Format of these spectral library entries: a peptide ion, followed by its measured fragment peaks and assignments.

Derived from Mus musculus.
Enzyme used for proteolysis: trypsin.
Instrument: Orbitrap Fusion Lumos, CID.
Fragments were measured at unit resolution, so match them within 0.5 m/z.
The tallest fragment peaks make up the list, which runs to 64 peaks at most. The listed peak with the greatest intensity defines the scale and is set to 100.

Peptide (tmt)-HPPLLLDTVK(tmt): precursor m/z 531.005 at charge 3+
230.2	3	?
324.1	5	?
337.7	15	b4 2+
338.5	12	?
342.9	4	?
367.3	19	b1
368.3	5	b1 iso1
376.4	77	y1
377.4	17	y1 iso1
380.6	10	?
394.1	40	b5 2+
394.8	46	?
437.1	13	?
439.6	4	?
451.2	78	b6 2+
473.3	3	?
474.3	3	?
475.4	34	y2
476.4	12	y2 iso1
478.9	8	?
480.8	2	?
487.0	2	?
495.8	5	?
503.3	3	?
504.4	3	?
508.7	100	b7 2+
513.3	6	?
515.3	2	?
516.3	3	?
517.3	4	?
519.4	7	?
522.3	7	?
525.3	64	prec-H2O 3+
537.2	6	?
545.1	5	?
550.2	64	?
559.2	57	b8 2+
572.6	3	?
575.6	3	?
576.4	26	y3
577.4	14	?
585.7	8	?
586.8	5	?
590.7	4	?
594.8	7	?
599.8	62	?
604.3	13	?
608.7	27	b9 2+
613.3	26	y9 2+
617.2	3	?
673.4	9	y4-H2O
674.4	9	?
675.5	4	?
691.4	31	y4
692.4	18	y4 iso1
693.4	3	?
717.2	2	?
786.4	2	?
787.3	10	?
788.4	10	?
804.3	7	?
805.5	7	?
900.5	4	?
901.5	2	?
ID confidence: firm, 99%

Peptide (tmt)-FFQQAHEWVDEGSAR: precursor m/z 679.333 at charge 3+
376.3	8	?
390.4	23	?
426.4	8	b5 2+
457.4	10	?
480.7	24	?
494.7	45	b6 2+
502.7	10	?
504.0	8	?
512.9	17	?
519.2	34	y5
522.5	8	?
524.1	12	?
537.6	100	?
538.7	8	?
545.2	11	?
559.3	93	b7 2+
560.3	8	?
585.4	9	?
587.3	17	?
593.3	16	y10 2+
612.2	8	?
613.8	16	?
621.2	21	?
622.2	9	?
629.9	32	?
633.7	9	?
634.5	11	?
638.0	14	?
639.3	10	?
643.9	19	?
647.3	15	?
649.0	15	?
652.2	58	b8 2+ or b3
655.8	14	?
656.6	24	?
661.1	8	?
661.8	16	?
662.7	21	?
663.9	15	?
664.9	27	?
665.8	9	?
667.4	30	?
668.7	13	?
670.4	54	?
673.2	17	?
692.6	8	?
701.8	13	b9 2+
733.2	27	y7
759.3	50	b10 2+
760.0	11	?
780.4	18	b4
804.4	9	?
813.1	10	?
823.6	17	?
830.9	12	?
851.3	54	b5
852.5	11	?
886.9	9	b13-H2O 2+
919.4	56	y8
940.3	11	?
988.4	8	b6
1048.4	30	y9
1185.3	8	?
1258.5	10	?
ID confidence: firm, 99%